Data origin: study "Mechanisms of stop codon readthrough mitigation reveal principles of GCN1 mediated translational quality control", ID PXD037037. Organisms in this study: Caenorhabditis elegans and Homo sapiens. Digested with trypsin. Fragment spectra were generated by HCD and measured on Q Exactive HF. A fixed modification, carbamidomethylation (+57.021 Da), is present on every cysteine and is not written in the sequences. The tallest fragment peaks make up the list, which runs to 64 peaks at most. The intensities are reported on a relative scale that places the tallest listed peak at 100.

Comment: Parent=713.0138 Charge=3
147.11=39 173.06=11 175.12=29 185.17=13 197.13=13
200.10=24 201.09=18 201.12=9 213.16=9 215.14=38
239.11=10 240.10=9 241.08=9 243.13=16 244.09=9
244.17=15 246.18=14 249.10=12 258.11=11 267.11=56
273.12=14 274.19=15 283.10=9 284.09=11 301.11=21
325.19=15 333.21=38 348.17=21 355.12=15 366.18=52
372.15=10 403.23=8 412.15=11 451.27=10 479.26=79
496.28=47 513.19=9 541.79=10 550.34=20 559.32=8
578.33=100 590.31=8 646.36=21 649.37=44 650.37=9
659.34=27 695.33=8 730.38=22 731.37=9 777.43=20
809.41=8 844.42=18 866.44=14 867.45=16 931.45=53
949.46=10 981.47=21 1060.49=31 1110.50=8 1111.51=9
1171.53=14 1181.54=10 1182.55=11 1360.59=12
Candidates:
#1 HEVLVAQGDQESNAYYSVK 99%
Modified residues: none
Formula: C93H141N25O33
Theoretical neutral mass: 2136.0124 Da
Matched intensity: 70%
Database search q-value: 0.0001
Protein's organism: Caenorhabditis elegans
Neutral mass: 2136.020 Da
Order taken from the database: H1-E2, G8-D9
Annotated peaks: 147.11: y(1), 173.06: int GD, 185.17: int VL-CO, 200.10: int AQ, 213.16: int VL, 239.11: a(2), 240.10: int QE-H2O, 244.09: int DQ, 246.18: y(2), 249.10: b(2)-H2O, 258.11: int QE, 267.11: b(2), 273.12: int SNA, 301.11: int QGD, 325.19: b(6)++, 333.21: y(3), 348.17: b(3)-H2O, 366.18: b(3), 372.15: int AQGD, 451.27: a(4), 479.26: b(4), 496.28: y(4), 550.34: a(5), 578.33: b(5), 649.37: b(6), 659.34: y(5), 695.33: b(13)-H2O++, 730.38: y(6), 777.43: b(7), 844.42: y(7), 931.45: y(8), 949.46: b(9), 1060.49: y(9), 1171.53: y(10)-NH3, 1360.59: y(12)
Looks chimeric with: ELAEDGYSGVEVR (2+), giving 175.12: y(1), 243.13: b(2), 274.19: y(2), 403.23: y(3), 559.32: y(5), 646.36: y(6), 866.44: y(8), 1181.54: y(11)